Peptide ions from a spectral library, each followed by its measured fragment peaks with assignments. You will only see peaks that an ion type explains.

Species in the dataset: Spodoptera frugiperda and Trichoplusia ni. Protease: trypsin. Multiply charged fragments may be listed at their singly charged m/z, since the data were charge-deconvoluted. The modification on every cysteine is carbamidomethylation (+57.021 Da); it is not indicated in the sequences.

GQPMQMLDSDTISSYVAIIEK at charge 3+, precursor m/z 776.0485
129.102|4 "y1-H2O";136.076|18 "imm. Y";147.113|4 "y1";169.061|17 "b2-NH3";
186.087|28 "b2";229.100|7 "internal PM";258.146|10 "y2-H2O";276.156|15 "y2";
334.176|5 "internal YVA";357.159|32 "internal QPM";389.239|28 "y3";421.211|8 "internal SYVA";
502.323|22 "y4";542.240|7 "b5";573.362|24 "y5";601.284|13 "internal PMQML";
672.429|25 "y6";673.282|9 "b6";716.311|24 "internal PMQMLD";786.361|8 "b7";
835.493|24 "y7";922.526|32 "y8";1009.555|100 "y9";1122.634|7 "y10";
1186.483|7 "b11-H2O";1204.502|10 "b11";1540.767|6 "y14"
Posterior probability: 0.99

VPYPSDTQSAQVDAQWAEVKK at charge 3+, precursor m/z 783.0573
129.102|17 "y1-H2O";136.076|14 "imm. Y";159.077|7 "internal SA";159.092|11 "imm. W";
169.134|16 "a2";197.128|33 "b2";200.103|7 "internal AQ";233.129|23 "internal PY-CO";
261.124|15 "internal PY";275.209|19 "y2";300.120|13 "internal PSD";360.191|10 "b3";
374.278|16 "y3";387.166|7 "internal WAE";503.322|17 "y4";574.354|22 "y5";
659.306|11 "b6";888.413|15 "b8";957.432|67 "b9-H2O";959.532|39 "y8";
975.446|13 "b9";994.492|50 "y18++";1028.473|11 "b10-H2O";1046.480|24 "b10";
1074.559|100 "y9";1076.015|17 "y19++";1173.626|32 "y10";1284.645|13 "y11-NH3";
1301.691|14 "y11";1459.748|24 "y13"
Posterior probability: 0.98

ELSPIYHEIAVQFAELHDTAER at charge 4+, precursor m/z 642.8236
120.081|9 "imm. F";175.119|10 "y1";215.139|50 "a2";225.124|10 "b2-H2O";
243.135|13 "b2";312.156|15 "b3-H2O";476.244|20 "y4";591.274|36 "y5";
640.308|19 "internal PIYHE";649.810|13 "y11-H2O++";728.334|91 "y6";753.396|11 "internal PIYHEI";
841.418|56 "y7";951.460|30 "b8-H2O";970.458|45 "y8";1041.497|73 "y9";
1064.543|19 "b9-H2O";1135.581|48 "b10-H2O";1188.565|100 "y10";1299.602|74 "y11-NH3";
1316.627|45 "y11";1415.692|29 "y12";1486.732|40 "y13";1599.814|17 "y14";
1728.857|22 "y15";1865.918|64 "y16";2028.984|48 "y17";2221.110|10 "y19-H2O";
2239.114|67 "y19";2326.148|65 "y20"
Posterior probability: 0.99